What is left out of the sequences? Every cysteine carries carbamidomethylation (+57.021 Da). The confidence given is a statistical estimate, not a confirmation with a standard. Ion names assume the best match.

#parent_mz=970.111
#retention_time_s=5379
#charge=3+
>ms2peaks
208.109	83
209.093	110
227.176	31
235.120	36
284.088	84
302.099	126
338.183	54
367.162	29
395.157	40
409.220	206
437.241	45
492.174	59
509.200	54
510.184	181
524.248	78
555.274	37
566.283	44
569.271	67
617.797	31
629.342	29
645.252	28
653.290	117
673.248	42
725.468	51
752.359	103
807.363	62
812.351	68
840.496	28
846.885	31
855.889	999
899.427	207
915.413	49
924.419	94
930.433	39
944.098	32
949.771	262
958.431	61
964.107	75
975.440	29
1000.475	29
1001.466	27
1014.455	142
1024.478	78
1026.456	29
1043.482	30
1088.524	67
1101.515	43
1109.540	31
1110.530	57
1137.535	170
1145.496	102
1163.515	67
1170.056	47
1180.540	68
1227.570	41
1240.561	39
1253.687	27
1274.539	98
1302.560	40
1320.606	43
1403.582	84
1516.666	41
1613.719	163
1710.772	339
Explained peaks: none made
Match: unassigned
Measured neutral mass: 2907.311 Da

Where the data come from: Biological source: Methanococcus maripaludis. The study asks which genes and proteins of the methanogenic archaeon Methanococcus maripaludis respond to selenium supply. Five replicate cultures grown with selenite (culture 0) were serially passaged eight times in selenium-free medium (cultures 1 to 8), and the proteome and transcriptome of selenium-adequate and selenium-depleted cells were compared. Selenium sources and putative transporter mutants were further tested with a reporter strain. Recorded for this sample: strain: JJ (DSM 2067); genome: CP026606; material: cells; medium: McSe medium. Protein cleavage by trypsin. Measured on Q Exactive (HCD).